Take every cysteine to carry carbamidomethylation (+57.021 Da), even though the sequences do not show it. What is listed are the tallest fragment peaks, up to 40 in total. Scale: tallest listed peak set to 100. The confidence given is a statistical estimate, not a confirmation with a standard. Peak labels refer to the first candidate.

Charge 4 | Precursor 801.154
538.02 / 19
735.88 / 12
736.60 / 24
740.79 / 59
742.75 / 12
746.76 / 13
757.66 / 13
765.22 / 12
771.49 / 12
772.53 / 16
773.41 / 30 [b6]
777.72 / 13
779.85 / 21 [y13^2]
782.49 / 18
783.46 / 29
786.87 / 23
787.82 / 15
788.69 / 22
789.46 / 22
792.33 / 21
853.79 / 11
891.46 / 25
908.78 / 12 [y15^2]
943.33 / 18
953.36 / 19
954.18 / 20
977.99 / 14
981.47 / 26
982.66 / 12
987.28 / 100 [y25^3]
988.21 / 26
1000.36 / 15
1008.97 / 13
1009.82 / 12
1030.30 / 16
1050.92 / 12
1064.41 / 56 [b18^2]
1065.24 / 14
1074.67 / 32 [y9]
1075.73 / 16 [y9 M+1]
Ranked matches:
* LETWNELKGLSDEKLNQ[Deamidated]KPSAEEWSIR	40%
* LETWNELKGLSDEKLN[Deamidated]QKPSAEEWSIR	35%
* LETWN[Deamidated]ELKGLSDEKLNQKPSAEEWSIR	10%
Positional isomers that this scan does not fully resolve.
Protein match: Uncharacterized protein YuaE (yuaE, O32078) | Protein positions: 9-35 | Observed mass: 3200.587 Da

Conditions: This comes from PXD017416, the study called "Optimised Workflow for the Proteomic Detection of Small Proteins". Taxonomy: Bacillus subtilis subsp. subtilis str. 168. Conditions of this sample: strain: 168 trp+; material: cells (intracellular proteins); extract: Arg-C digest; method: LTQ Orbitrap Elite, CID. Fragmentation type: CID. MS2 resolution: low (0.5 m/z tolerance).